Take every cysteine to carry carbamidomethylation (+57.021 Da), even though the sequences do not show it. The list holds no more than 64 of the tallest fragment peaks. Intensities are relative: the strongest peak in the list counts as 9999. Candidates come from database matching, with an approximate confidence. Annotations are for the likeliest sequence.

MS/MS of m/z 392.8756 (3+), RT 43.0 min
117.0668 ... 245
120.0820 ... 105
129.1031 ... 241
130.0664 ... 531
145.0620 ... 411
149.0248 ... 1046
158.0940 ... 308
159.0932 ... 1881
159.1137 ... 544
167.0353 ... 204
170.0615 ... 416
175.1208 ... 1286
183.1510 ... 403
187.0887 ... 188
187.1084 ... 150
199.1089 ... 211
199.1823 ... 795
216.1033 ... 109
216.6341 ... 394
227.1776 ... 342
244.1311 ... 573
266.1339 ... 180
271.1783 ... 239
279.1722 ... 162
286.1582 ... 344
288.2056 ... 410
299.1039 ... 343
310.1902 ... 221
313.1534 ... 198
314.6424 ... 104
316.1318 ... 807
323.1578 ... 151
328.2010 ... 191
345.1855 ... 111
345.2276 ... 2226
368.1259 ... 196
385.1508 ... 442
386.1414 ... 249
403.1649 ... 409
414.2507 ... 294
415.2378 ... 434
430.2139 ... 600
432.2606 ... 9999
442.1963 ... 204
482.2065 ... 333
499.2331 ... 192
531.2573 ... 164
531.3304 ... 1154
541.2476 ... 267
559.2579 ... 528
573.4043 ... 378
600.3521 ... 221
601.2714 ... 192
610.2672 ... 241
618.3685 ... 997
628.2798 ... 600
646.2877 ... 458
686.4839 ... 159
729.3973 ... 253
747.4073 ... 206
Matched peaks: 175.1208: y1 | 288.2056: y2 | 345.2276: y3 | 432.2606: y4 | 216.6341: y4^2 | 531.3304: y5 | 618.3685: y6 | 747.4073: y7 | 145.0620: b2 | 244.1311: b3 | 430.2139: b4 | 559.2579: b5 | 646.2877: b6 | 158.0940: y1-NH3 | 271.1783: y2-NH3 | 328.2010: y3-NH3 | 414.2507: y4-H2O | 415.2378: y4-NH3 | 600.3521: y6-H2O | 729.3973: y7-H2O | 541.2476: b5-H2O | 628.2798: b6-H2O | 117.0668: a2 | 159.1137: int. SV-CO | 187.1084: int. SV | 286.1582: int. VW | 316.1318: int. WE | 403.1649: int. WES | 159.0932: immonium W
First choice: SGVWESVSGLR
P(correct): 0.99
Modified residues: none; Explained intensity: 75%; Cleavages seen: 9 of 10; Species: Homo sapiens; Stretches of unproven order: S1-G2

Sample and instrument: Material from Homo sapiens was analysed. Protease used: trypsin. For these spectra the fragmentation method was HCD.